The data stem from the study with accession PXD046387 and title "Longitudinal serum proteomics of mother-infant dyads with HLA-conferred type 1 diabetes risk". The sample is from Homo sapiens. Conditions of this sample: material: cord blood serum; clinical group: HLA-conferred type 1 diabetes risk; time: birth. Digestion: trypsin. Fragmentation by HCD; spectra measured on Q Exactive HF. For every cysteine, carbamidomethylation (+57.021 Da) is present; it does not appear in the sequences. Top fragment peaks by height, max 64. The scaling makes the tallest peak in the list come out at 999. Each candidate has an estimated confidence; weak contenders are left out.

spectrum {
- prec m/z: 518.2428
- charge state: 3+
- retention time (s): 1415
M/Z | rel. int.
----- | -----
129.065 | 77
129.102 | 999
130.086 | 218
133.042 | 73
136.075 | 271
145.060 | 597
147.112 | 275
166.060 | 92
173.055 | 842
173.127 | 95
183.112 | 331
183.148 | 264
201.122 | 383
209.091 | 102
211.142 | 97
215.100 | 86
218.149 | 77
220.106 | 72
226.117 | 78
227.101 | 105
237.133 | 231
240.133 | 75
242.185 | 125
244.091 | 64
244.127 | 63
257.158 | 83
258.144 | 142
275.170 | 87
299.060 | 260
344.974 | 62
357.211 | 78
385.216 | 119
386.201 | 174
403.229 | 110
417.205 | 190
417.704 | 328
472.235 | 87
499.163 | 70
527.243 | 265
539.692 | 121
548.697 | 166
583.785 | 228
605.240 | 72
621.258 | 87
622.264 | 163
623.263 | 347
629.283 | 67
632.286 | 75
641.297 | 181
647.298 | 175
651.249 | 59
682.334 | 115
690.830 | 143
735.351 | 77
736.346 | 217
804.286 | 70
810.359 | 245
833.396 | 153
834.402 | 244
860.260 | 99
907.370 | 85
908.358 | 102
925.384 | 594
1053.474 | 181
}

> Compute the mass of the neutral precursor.
1551.707 Da, where the mass equals 3 times (m/z − 1.00728).

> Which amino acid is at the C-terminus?
Lysine, written K.

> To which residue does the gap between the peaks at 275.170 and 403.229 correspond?
The match is glutamine (Q): gap 128.059, residue mass 128.059.

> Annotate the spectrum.
129.102 (y1-H2O), 130.086 (y1-NH3), 136.075 (imm(Y)), 145.060 (a1), 147.112 (y1), 173.055 (b1), 215.100 (internal VD), 242.185 (internal LK), 244.091 (internal DQ), 244.127 (a2), 257.158 (y2-H2O), 258.144 (y2-NH3), 275.170 (y2), 357.211 (internal DLK), 385.216 (y3-H2O), 386.201 (y3-NH3), 403.229 (y3), 472.235 (internal DLKD), 527.243 (y8^2+), 583.785 (y9^2+), 629.283 (y5-H2O), 641.297 (y10^2+), 647.298 (y5), 690.830 (y11^2+), 810.359 (y6), 907.370 (y7-H2O), 908.358 (y7-NH3), 925.384 (y7), 1053.474 (y8)

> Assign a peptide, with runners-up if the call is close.
[Carbamyl]-EVDLKDYEDQQK (prob. 0.90)